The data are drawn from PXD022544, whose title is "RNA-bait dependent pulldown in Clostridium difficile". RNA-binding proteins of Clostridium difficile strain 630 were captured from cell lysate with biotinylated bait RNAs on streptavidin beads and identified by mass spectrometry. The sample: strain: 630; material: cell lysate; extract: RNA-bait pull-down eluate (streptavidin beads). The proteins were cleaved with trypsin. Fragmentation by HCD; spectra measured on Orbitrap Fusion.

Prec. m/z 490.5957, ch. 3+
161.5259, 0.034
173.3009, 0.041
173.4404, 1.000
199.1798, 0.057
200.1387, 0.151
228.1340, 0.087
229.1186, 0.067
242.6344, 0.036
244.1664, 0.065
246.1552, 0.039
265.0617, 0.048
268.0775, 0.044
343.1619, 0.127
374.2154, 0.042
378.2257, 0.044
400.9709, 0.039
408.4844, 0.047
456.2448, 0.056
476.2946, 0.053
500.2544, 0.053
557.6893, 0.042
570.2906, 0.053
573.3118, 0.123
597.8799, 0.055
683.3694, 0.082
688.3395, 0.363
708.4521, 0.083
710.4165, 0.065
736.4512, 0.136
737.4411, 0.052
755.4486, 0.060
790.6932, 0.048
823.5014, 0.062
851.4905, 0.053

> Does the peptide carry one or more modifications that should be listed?
No, none.

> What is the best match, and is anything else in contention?
NIDINLVDAQQAR
P(correct): 99%

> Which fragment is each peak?
688.3395,y6
200.1387,a2
343.1619,b3
573.3118,y5
228.1340,b2
683.3694,b6
456.2448,b4
570.2906,b5
374.2154,y3
246.1552,y2

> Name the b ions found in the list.
b2, b3, b4, b5 and b6.